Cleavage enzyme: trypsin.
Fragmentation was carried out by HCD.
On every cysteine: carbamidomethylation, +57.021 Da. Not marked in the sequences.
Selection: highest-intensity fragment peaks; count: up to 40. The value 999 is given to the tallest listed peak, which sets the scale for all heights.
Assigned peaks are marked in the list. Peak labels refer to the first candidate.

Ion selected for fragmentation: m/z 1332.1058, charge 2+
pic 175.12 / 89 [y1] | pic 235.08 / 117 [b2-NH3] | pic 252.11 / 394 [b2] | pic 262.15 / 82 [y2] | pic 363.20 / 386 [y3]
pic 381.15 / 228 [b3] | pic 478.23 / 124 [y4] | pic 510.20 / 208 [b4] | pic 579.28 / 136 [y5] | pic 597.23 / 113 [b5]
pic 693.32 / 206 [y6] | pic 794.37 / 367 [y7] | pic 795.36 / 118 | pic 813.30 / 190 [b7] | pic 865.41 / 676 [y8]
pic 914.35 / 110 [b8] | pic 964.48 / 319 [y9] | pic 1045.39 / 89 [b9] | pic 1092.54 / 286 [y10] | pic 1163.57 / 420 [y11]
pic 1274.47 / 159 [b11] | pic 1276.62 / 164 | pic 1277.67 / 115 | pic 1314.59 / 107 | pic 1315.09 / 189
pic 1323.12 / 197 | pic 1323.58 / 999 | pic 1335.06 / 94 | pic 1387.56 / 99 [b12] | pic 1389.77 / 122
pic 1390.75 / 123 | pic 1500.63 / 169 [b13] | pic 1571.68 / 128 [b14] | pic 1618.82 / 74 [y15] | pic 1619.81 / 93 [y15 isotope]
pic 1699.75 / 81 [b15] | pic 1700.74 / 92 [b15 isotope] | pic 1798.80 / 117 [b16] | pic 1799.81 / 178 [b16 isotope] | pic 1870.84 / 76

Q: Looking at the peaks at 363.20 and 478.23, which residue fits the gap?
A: Subtraction gives 115.03, which matches the residue mass of aspartate (D) (115.03).

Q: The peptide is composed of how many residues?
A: 24 residues.

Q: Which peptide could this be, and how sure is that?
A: NHEESSETMNDLLAQVATNTDTSR
Confidence in the match: 99%

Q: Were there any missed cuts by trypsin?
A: None present.

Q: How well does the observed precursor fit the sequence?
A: theoretical_mz=1332.0961; error=+7.3 ppm.

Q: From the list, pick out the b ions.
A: b2, b3, b4, b5, b7, b8, b9, b11, b12, b13, b14, b15 and b16.

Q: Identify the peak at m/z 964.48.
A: The ion y9 accounts for m/z 964.48: the last 9 residues (VATNTDTSR), charge 1+.